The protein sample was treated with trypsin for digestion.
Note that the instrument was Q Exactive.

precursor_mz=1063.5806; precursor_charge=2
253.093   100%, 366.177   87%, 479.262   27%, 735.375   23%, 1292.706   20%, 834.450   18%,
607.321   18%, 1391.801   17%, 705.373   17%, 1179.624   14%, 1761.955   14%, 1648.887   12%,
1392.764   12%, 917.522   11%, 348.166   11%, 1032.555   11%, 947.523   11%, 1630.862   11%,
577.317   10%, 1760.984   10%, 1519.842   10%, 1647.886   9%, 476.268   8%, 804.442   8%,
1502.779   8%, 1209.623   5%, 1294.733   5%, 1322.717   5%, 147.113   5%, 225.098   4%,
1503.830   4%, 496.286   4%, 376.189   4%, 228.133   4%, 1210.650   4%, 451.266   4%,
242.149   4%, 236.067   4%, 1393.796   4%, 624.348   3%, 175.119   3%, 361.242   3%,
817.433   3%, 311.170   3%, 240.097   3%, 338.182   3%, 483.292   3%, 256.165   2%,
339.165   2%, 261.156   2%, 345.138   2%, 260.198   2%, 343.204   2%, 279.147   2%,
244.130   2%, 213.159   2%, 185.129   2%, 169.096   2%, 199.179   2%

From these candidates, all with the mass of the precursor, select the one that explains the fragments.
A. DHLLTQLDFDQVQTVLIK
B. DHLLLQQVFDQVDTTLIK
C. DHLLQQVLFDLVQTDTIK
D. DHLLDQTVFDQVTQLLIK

DHLLQQVLFDLVQTDTIK, listed as C. Match counts for b and y ions: 7 for A, 12 for B, 24 for C and 7 for D.

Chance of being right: 0.99
Peak assignments:
* 147.113 = y1 +K
* 260.198 = y2 +I
* 361.242 = y3 +T
* 476.268 = y4 +D
* 577.317 = y5 +T
* 705.373 = y6 +Q
* 804.442 = y7 +V
* 917.522 = y8 +L
* 1032.555 = y9 +D
* 1179.624 = y10 +F
* 1292.706 = y11 +L
* 1391.801 = y12 +V
* 1519.842 = y13 +Q
* 1647.886 = y14 +Q
* 1760.984 = y15 +L
* 253.093 = b2 +DH
* 366.177 = b3 +L
* 479.262 = b4 +L
* 607.321 = b5 +Q
* 735.375 = b6 +Q
* 834.450 = b7 +V
* 947.523 = b8 +L
* 1209.623 = b10 +FD
* 1322.717 = b11 +L
* 1630.862 = y14-NH3
* 348.166 = b3-H2O
* 817.433 = b7-NH3
* 225.098 = a2
* 338.182 = a3
* 451.266 = a4
* 213.159 = internal VL
* 228.133 = internal QV
* 242.149 = internal LQ
* 345.138 = internal QTD
* 376.189 = internal LFD
* 483.292 = internal LLQQ
* 1648.887 = y14 iso1